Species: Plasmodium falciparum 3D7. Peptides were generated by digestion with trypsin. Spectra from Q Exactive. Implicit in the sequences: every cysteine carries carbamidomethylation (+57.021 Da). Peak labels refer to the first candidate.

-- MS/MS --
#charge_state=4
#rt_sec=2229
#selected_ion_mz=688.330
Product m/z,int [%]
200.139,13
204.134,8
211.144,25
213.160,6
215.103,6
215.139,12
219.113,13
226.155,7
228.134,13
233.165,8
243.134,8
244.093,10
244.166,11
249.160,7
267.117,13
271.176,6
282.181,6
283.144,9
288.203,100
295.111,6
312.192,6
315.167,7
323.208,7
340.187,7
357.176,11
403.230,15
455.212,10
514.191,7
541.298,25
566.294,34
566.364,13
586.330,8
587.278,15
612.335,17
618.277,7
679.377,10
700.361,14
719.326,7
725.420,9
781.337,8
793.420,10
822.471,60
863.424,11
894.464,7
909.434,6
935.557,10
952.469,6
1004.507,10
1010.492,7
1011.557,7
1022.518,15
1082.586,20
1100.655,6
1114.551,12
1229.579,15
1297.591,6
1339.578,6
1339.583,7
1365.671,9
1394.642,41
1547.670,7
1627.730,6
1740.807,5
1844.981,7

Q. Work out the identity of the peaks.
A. y2+ = 288.203, y3+ = 403.230, y4+ = 566.294, y5+ = 679.377, y6+ = 793.420, y7+ = 894.464, y9+ = 1114.551, y10+ = 1229.579, y14+ = 1627.730, y15+ = 1740.807, b5+ = 587.278, b6+ = 700.361, b7+ = 863.424, b8+ = 1010.492, y2-NH3+ = 271.176, int(NEI) = 357.176

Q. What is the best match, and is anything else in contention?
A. TNKNEIYFLSSSHDGYTNIYDIR [99%]

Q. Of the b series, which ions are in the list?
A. b5, b6, b7 and b8.